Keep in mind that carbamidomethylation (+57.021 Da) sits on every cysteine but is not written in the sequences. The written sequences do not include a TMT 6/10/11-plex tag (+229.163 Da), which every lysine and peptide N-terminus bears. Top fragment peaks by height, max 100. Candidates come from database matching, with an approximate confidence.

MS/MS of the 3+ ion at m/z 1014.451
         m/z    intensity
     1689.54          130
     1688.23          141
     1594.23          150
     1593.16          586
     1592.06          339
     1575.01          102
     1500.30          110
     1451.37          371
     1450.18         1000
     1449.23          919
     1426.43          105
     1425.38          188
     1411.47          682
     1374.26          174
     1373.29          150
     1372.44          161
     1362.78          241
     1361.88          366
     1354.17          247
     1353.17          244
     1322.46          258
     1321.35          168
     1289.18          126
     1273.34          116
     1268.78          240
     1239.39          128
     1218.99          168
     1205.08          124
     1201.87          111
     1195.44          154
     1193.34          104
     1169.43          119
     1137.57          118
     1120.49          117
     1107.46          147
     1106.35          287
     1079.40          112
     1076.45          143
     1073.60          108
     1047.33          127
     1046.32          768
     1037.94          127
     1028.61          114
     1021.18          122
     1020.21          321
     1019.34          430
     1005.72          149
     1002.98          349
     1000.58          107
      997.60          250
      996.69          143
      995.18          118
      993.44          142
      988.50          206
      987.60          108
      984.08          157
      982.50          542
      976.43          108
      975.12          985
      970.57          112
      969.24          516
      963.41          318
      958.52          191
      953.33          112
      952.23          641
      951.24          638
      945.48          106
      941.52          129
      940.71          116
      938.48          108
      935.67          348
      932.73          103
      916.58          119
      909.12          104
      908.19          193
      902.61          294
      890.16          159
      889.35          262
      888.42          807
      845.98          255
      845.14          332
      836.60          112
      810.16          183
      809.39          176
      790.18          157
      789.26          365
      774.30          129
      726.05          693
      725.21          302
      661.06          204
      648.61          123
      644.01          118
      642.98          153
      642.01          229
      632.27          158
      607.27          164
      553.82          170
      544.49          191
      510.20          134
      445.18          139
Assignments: {"y6": 607.27, "b5": 789.26, "b5 M+1": 790.18, "b13++": 809.39, "b14++": 845.14, "b6": 888.42, "b6 M+1": 889.35, "y9": 951.24, "b7": 1019.34, "b7 M+1": 1020.21, "b17++": 1046.32, "y10": 1079.40, "b8": 1106.35, "b8 M+1": 1107.46, "b9": 1193.34, "y11": 1239.39, "b23++": 1361.88, "b24++": 1411.47}
Best hit: DSDLEVMSSQQPAANCQPSCTGEVTT
Confidence in the match: fairly high, 90%
Other contenders: -
PTMs: only the fixed ones | Share of listed intensity explained: 26% | Protein match: C2 domain-containing protein 5 (C2cd5, Q7TPS5) | Protein positions: 991-1016 | Protein's organism: Mus musculus | Residues the ladder does not order: D1-E5, Q10-A13, P18-C20, T21-E23

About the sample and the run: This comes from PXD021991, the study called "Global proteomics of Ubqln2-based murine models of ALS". Species listed for the study: Homo sapiens and Mus musculus. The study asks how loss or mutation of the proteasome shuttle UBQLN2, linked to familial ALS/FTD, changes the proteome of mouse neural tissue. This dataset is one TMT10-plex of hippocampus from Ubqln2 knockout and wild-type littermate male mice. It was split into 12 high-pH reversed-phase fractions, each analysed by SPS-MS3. Sample conditions: material: hippocampus; tmt channels: Ubqln2 knockout and wild type littermates mixed; method: TMT10-plex SPS-MS3, Orbitrap Fusion; fraction: 4. The peptides result from digestion with trypsin. Fragmentation | CID. MS2 resolution: low (0.5 m/z tolerance).